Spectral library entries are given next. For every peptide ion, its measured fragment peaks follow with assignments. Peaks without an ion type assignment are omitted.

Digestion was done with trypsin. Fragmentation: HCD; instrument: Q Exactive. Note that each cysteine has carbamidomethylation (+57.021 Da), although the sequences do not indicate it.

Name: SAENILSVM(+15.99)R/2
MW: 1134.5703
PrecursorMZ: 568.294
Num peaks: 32
102.055 10 E immonium
131.082 43 a2
159.077 46 b2
175.119 13 y1
200.140 7 int. NI-CO
226.083 10 int. EN-H2O
228.135 9 int. NI
244.093 22 int. EN
288.117 14 b3
311.172 3 y5(2+)
315.130 4 int. AEN
322.154 6 y2
341.221 4 int. NIL
357.225 3 y3-CH4SO
385.136 8 b4-NH3
402.163 24 b4
421.224 9 y3
444.258 28 y4-CH4SO
487.252 11 a5
497.237 3 b5-H2O
498.220 8 b5-NH3
508.256 59 y4
515.249 15 b5
557.342 51 y5-CH4SO
603.333 3 y5-H2O
621.340 100 y5
670.431 14 y6-CH4SO
734.425 17 y6
784.470 18 y7-CH4SO
848.467 20 y7
913.513 9 y8-CH4SO
977.504 10 y8
Certainty: secure

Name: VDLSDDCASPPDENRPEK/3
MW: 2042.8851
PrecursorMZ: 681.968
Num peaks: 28
129.102 9 y1-H2O
147.113 8 y1
187.108 36 y3(2+)
201.124 21 int. LS
215.103 58 b2
229.117 5 int. DL
276.065 5 int. DC
316.152 9 int. DLS
328.188 9 b3
373.209 12 y3
391.093 10 int. DDC
492.741 11 y8(2+)
541.268 88 y9(2+)
584.784 18 y10(2+)
643.358 5 y5
700.322 17 y12(2+)
749.311 10 y13-NH3(2+)
757.830 19 y13(2+)
772.392 13 y6
815.340 18 y14(2+)
858.864 44 y15(2+)
915.400 30 y16(2+)
972.914 22 y17(2+)
973.419 33 y17(2+) M+1
984.476 39 y8
1081.527 100 y9
1168.559 28 y10
1239.590 11 y11
Certainty: secure

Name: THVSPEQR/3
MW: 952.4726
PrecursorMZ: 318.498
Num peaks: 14
101.071 11 Q immonium
102.056 10 E immonium
110.072 71 H immonium
112.087 13 R-NH3 immonium
158.093 43 y1-NH3
175.119 100 y1
239.114 37 b2
286.151 10 y2-NH3
303.177 29 y2
338.182 20 b3
407.202 10 b4-H2O
414.209 35 y3-H2O
425.215 30 b4
432.222 11 y3
Certainty: secure